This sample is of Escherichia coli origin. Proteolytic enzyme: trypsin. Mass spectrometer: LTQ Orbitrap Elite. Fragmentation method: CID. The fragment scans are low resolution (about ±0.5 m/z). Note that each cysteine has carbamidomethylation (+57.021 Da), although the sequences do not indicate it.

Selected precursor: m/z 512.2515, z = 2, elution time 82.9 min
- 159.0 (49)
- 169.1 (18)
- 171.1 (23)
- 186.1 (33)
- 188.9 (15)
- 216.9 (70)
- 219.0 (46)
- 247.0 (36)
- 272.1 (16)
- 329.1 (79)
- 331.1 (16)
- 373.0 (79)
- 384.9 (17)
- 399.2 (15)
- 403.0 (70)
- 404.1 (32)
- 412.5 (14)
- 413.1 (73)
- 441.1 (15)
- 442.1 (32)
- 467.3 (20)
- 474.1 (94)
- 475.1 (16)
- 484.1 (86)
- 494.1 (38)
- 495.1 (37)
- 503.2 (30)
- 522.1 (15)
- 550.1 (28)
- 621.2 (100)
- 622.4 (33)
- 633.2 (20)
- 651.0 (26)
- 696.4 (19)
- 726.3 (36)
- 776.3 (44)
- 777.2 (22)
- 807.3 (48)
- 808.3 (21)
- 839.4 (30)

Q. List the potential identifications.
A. TDWFTPTR [firm]

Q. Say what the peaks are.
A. 159.0 (imm(W)), 188.9 (a2+), 216.9 (b2+), 373.0 (y3+), 384.9 (b3-H2O+), 403.0 (b3+), 474.1 (y4+), 475.1 (y4+ isotope), 503.2 (p-H2O++), 522.1 (a4+), 550.1 (b4+), 621.2 (y5+), 622.4 (y5+ isotope), 633.2 (b5-H2O+), 651.0 (b5+), 807.3 (y6+), 808.3 (y6+ isotope)

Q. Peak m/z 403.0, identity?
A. The annotation at m/z 403.0 is b3+, which stands for the first 3 residues (TDW), charge 1+.

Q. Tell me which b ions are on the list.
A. b2, b3, b4 and b5.